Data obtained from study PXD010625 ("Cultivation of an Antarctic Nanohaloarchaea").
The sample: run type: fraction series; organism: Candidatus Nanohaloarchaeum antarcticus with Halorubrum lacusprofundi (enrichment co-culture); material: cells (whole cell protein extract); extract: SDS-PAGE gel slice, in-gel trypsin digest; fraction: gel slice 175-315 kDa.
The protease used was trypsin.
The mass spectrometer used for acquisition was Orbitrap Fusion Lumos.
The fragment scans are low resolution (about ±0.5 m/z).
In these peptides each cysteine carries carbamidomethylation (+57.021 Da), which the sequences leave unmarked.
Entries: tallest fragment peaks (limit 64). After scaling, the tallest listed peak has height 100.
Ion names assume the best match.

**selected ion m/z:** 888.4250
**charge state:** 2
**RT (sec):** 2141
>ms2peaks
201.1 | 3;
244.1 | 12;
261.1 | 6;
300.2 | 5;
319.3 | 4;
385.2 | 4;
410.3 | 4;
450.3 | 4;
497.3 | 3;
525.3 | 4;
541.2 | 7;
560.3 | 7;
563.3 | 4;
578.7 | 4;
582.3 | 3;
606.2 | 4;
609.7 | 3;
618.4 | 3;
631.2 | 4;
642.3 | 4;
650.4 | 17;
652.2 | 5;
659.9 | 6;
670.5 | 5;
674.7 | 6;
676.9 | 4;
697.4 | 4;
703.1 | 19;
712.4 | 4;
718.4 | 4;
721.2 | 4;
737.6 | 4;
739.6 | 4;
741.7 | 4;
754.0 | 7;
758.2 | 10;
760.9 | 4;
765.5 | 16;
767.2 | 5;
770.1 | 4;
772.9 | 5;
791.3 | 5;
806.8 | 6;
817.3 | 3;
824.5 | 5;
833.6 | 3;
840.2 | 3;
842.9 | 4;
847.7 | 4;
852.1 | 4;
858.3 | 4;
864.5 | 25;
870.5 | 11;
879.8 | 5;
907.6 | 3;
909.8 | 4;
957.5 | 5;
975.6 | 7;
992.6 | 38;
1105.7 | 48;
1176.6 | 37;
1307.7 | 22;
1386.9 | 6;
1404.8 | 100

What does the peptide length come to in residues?
Its length is 17 residues.

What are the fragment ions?
y3 at 319.3, y4 at 450.3, y5 at 563.3, y6 at 650.4, y7 at 765.5, y8 at 864.5, y9 at 992.6, y10 at 1105.7, y11 at 1176.6, y12 at 1307.7, y13 at 1404.8, y13²⁺ at 703.1, y15²⁺ at 824.5, b3 at 244.1, y9-NH3 at 975.6, y14-H2O²⁺ at 758.2, b6-H2O at 582.3

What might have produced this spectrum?
GADQPMALQVDSLMGSR
Probability: 0.99

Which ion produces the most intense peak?
The ion at m/z 1404.8 is y13, corresponding to the last 13 residues (PMALQVDSLMGSR), charge 1+.

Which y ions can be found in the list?
y3, y4, y5, y6, y7, y8, y9, y10, y11, y12, y13 and y15.

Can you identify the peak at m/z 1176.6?
m/z 1176.6 corresponds to y11, i.e. the last 11 residues (ALQVDSLMGSR), charge 1+.

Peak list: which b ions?
b3.